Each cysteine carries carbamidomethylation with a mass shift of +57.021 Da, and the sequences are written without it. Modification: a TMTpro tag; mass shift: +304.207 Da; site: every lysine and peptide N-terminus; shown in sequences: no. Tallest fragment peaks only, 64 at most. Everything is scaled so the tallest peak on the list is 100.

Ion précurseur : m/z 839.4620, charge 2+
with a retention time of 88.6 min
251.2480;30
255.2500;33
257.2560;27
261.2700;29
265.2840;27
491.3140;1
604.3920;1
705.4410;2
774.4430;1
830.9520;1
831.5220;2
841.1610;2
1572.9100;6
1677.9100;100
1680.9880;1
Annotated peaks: b2 491.3140, b3 604.3920, b4 705.4410, prec-NH3++ 830.9520, prec 1677.9100
Putative IDs:
1. SVITSMCSGK (confidence 90%)
Molecular formula: C58[13C]14H126N14[15N]4O22S2
Theoretical neutral mass: 1676.9087 Da
Mass error: +0.5 ppm
Share of listed intensity explained: 40%
Backbone bonds with an ion: 3 of 9
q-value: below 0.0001

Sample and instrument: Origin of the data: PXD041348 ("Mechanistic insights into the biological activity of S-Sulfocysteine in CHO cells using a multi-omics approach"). The analysed material came from Cricetulus griseus. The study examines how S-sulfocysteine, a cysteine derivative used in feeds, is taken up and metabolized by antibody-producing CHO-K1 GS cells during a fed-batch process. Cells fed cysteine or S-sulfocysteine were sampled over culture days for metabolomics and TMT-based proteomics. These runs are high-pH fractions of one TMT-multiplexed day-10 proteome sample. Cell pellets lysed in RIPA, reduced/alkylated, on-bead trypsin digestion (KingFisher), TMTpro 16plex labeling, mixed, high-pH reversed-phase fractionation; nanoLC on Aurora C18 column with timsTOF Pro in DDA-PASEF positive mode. Conditions of this sample: run type: fraction series; strain: CHO-K1 GS; material: cells; extract: tryptic peptides, high pH reversed-phase fraction; fraction: fraction 4. Proteins were proteolysed with trypsin. The data come from timsTOF Pro.